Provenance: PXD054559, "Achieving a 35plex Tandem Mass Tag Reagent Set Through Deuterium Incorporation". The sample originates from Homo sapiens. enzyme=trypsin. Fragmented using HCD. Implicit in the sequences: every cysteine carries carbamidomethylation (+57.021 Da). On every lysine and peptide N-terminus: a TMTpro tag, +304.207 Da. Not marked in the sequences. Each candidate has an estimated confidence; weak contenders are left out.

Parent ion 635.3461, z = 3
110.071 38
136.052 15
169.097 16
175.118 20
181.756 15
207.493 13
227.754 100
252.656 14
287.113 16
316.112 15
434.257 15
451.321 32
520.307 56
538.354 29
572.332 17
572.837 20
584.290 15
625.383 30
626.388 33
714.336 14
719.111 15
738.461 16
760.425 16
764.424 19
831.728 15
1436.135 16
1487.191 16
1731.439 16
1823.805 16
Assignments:
* 316.11 = int. GEE
* 434.26 = y5++
* 451.32 = y1
* 520.31 = b2
* 538.35 = y2
* 625.38 = y3
* 738.46 = y4
* 764.42 = b4
Suggested sequence: SQPFSGEEISSK, probability 0.99
Elemental formula: C71[13C]14H136N16[15N]4O28
Theoretical neutral mass: 1903.0184 Da
Precursor mass error: -1.0 ppm
Bonds covered: 7 of 11
Source protein: Ubiquitin carboxyl-terminal hydrolase 54 (USP54, Q70EL1)
Location: 727-738
Measured neutral mass: 1903.016 Da